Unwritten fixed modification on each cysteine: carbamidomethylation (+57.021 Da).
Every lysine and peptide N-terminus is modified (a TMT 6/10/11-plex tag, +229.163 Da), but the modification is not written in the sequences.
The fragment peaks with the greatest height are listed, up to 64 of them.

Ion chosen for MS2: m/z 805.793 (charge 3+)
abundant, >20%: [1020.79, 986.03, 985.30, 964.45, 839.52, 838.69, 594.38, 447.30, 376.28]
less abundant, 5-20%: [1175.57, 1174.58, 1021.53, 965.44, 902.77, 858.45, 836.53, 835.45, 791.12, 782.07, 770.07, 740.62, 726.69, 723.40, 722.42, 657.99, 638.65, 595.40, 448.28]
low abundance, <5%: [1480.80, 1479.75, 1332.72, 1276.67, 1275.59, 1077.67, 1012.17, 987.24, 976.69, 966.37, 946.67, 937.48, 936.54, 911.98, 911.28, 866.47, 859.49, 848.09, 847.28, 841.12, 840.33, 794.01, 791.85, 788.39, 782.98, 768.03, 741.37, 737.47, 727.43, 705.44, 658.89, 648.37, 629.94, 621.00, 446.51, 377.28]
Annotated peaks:
| m/z | ion |
|---|---|
| 985.30 | b15^2 |
| 838.69 | b13-H2O^2 or y13-H2O^2 |
| 1020.79 | b16^2 |
| 447.30 | y2 |
| 594.38 | y3 |
| 376.28 | y1 |
| 964.45 | b6 |
| 722.42 | y4 or b4 |
| 965.44 | b6 13C |
| 782.07 | b12-H2O^2 or y12-H2O^2 |
| 791.12 | y12^2 or b12^2 |
| 657.99 | b10-H2O^2 |
| 835.45 | b5 or y5 |
| 595.40 | y3 13C |
| 740.62 | b11^2 |
| 1174.58 | b8 |
| 448.28 | y2 13C |
| 1175.57 | b8 13C |
| 1479.75 | b11 |
| 1275.59 | b9 |
| 1480.80 | b11 13C |
| 377.28 | y1 13C |
| 1276.67 | b9 13C |
| 1332.72 | b10 |
| 936.54 | y6 |
Leading candidate: TYLDIEPITGFTLQFAK (0.99)
Share of listed intensity explained: 66%
Bond coverage: 8 of 16
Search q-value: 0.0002
Precursor neutral mass: 2414.357 Da
Order not fixed by the main ion series: T1-E6, P7-I8, T12-Q14

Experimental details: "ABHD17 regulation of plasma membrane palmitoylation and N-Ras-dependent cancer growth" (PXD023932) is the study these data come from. The sample was taken from Homo sapiens. Recorded for this sample: strain: OCI-AML3; material: cells. The proteins had been digested by trypsin. Ions fragmented via CID. Fragments were measured at unit resolution, so match them within 0.5 m/z.